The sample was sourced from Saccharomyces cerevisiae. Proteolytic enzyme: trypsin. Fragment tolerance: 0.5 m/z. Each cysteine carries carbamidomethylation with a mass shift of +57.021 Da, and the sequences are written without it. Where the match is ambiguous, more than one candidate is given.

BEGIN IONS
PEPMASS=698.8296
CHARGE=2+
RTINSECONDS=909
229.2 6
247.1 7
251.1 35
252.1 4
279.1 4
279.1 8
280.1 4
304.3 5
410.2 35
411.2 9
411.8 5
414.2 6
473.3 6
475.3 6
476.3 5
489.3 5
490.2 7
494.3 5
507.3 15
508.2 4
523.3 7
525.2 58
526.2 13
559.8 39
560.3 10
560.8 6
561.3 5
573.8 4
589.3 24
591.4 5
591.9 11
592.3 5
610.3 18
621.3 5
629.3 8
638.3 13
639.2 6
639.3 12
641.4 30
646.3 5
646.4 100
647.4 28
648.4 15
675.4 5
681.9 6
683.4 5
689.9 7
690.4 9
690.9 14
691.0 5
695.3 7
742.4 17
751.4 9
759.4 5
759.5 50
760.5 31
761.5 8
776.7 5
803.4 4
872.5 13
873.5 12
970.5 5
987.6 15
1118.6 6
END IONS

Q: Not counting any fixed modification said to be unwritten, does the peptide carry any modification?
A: No, there is none to report.

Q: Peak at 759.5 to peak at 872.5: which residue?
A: Peak-to-peak difference 113.0; matches leucine or isoleucine (L/I), residue mass 113.1.

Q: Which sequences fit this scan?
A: DYMDIIGNGDRK
ID confidence: almost certain

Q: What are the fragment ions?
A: 475.3 y4, 589.3 y5, 646.4 y6, 759.5 y7, 872.5 y8, 987.6 y9, 494.3 y9^2+, 1118.6 y10, 559.8 y10^2+, 641.4 y11^2+, 279.1 b2, 410.2 b3, 525.2 b4, 638.3 b5, 751.4 b6, 629.3 y6-NH3, 742.4 y7-NH3, 970.5 y9-NH3, 507.3 b4-H2O, 251.1 a2, 610.3 a5, 689.9 precursor-H2O^2+, 411.2 b3 13C, 508.2 b4-H2O 13C, 526.2 b4 13C, 639.2 b5 13C, 647.4 y6 13C, 760.5 y7 13C

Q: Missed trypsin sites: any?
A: 1; cleavage was missed after R11.